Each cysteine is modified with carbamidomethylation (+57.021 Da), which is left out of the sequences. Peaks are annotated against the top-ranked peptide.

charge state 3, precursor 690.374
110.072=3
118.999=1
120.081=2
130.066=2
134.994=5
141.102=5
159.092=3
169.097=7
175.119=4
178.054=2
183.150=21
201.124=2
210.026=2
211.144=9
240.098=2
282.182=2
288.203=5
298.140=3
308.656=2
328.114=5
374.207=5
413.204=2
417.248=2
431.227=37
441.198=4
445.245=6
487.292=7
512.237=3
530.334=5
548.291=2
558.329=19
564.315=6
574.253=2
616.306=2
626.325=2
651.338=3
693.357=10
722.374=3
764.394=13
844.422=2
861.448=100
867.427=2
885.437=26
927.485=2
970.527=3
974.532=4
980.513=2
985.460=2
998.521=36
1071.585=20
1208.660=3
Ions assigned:
y7 861.448
y7^2 431.227
b9 998.521
b8 885.437
internal-PI-CO 183.150
y9 1071.585
b5 558.329
y6 764.394
y5 693.357
internal-PI 211.144
internal-PIYI 487.292
b2 169.097
b4 445.245
y4 564.315
a2 141.102
internal-PIY 374.207
a5 530.334
internal-PDD 328.114
y2 288.203
y8 974.532
internal-IPDD 441.198
y1 175.119
b11 1208.660
internal-PAE 298.140
internal-PDDIPI 651.338
a9 970.527
imm(F) 120.081
b9-H2O 980.513
y3 417.248
internal-PAEFE 574.253
b8-H2O 867.427
y7-NH3 844.422
b3 282.182
Sequence: APIYIPDDIPIPAEFELR, 0.99
Modifications: none
Elemental formula: C98H149N21O28
Calculated mass: 2068.0881 Da
Explained intensity: 91%
Protein match: Histone-lysine N-methyltransferase MECOM (MECOM, Q03112)
Neutral mass: 2068.100 Da
Stretches of unproven order: A1-P2, P6-D8

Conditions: The biological source of the sample is Homo sapiens. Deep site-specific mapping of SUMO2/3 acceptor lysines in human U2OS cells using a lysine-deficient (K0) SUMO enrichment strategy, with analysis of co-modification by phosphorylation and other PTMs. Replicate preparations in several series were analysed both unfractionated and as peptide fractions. Recorded for this sample: strain: U2OS; material: cells; method: Q Exactive HF; fraction: F4. Digestion enzyme: trypsin. Fragment ions were generated by HCD.